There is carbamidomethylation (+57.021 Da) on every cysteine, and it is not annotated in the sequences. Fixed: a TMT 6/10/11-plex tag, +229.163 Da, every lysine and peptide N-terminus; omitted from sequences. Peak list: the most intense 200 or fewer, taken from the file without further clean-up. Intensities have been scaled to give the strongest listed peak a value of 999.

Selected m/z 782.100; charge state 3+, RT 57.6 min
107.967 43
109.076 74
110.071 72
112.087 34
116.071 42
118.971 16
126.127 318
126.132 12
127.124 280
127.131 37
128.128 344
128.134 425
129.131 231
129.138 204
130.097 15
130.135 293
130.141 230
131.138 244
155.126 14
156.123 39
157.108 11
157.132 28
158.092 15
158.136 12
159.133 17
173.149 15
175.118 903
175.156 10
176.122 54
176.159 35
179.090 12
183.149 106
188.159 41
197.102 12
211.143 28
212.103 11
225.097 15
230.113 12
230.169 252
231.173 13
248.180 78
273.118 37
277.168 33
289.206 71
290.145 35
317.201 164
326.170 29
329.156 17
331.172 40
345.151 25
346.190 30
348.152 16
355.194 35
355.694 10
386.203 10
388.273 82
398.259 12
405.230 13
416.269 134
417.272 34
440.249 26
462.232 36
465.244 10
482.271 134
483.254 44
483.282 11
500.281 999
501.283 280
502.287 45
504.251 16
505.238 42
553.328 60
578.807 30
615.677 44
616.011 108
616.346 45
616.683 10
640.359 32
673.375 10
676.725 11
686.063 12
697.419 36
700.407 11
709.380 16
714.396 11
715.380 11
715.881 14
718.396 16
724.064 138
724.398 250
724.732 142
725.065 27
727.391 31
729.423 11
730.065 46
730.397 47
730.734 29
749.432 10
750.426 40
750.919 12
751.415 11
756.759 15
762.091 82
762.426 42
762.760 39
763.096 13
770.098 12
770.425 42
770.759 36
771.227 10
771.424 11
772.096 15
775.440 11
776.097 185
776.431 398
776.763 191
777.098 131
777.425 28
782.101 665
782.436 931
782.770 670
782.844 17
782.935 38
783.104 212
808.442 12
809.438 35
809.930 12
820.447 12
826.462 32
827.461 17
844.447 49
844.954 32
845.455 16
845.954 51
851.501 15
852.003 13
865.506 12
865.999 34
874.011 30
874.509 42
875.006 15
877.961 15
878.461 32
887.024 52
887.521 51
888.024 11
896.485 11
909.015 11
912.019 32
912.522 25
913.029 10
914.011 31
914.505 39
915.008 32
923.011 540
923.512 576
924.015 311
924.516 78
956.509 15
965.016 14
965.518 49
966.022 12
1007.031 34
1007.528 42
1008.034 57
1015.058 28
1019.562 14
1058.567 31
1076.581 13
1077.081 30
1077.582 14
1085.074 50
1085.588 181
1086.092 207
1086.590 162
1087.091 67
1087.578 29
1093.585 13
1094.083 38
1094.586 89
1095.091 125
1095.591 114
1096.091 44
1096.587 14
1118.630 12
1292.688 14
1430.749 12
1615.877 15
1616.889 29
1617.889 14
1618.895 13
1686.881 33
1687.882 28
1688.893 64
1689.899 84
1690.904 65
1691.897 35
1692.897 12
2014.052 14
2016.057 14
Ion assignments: y1 +R = 175.118, y2 +D = 290.145, y4 +PI = 500.281, y14++ = 896.485, y15++ +H = 965.016, b1 +S = 317.201, b2 +V = 416.269, b3 +H = 553.328, b3++ = 277.168, b4 +S = 640.359, b5 +S = 727.391, b6 +V = 826.462, b13++ = 923.011, b16++ +PID = 1085.588, y1-H2O = 157.108, y1-NH3 = 158.092, y2-NH3 = 273.118, y3-NH3 = 386.203, y4-H2O = 482.271, y4-NH3 = 483.254, y15-NH3++ = 956.509, b2-H2O = 398.259, b5-H2O = 709.380, b5-H2O++ = 355.194, b6-H2O = 808.442, b13-H2O++ = 914.011, b13-NH3++ = 914.505, b15-NH3++ = 1019.562, b16-H2O++ = 1076.581, b16-NH3++ = 1077.081, a1 = 289.206, a2 = 388.273, p-H2O+++ = 776.097, p-NH3+++ = 776.431, p+++ = 782.101, int PL-CO = 183.149, int HS-CO = 197.102, int PL = 211.143, int HS = 225.097, int PID = 326.170, int D(+21.98)PI = 348.152, imm H = 110.071, imm R-NH3 = 112.087, intact tag = 230.169, reporter ion = 126.127, reporter ion = 126.132, reporter ion = 127.124, reporter ion = 127.131, reporter ion = 128.128, reporter ion = 128.134, reporter ion = 129.131, reporter ion = 129.138, reporter ion = 130.135, reporter ion = 130.141, reporter ion = 131.138, y1 isotope = 176.122, intact tag isotope = 231.173, b5-H2O++ isotope = 355.694, b2 isotope = 417.272, y4 isotope = 501.283, y4 2nd isotope = 502.287, p-NH3+++ isotope = 776.763, p-NH3+++ 2nd isotope = 777.098, p-NH3+++ 3rd isotope = 777.425, p+++ isotope = 782.436, p+++ 2nd isotope = 782.770, p+++ 3rd isotope = 783.104, b6 isotope = 827.461, b13-NH3++ isotope = 915.008, b13++ isotope = 923.512, b13++ 2nd isotope = 924.015, b13++ 3rd isotope = 924.516, b16-NH3++ isotope = 1077.582, b16++ isotope = 1086.092, b16++ 2nd isotope = 1086.590, b16++ 3rd isotope = 1087.091
Best hit: SVHSSVPLLNSKDPIDR plus a sodium ion in place of a proton (+21.982 Da), site not determined [0.90]
Organism: Mus musculus

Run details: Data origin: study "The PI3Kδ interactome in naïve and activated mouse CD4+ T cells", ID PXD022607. The sample was obtained from Mus musculus. Conditions of this sample: material: CD4+ T cell blasts; extract: streptavidin affinity purification; mixed: p110δ-AviTag vs control pull-down, unstimulated vs TCR-stimulated. The peptides result from digestion with trypsin. Instrument: Q Exactive Plus; fragmentation: HCD.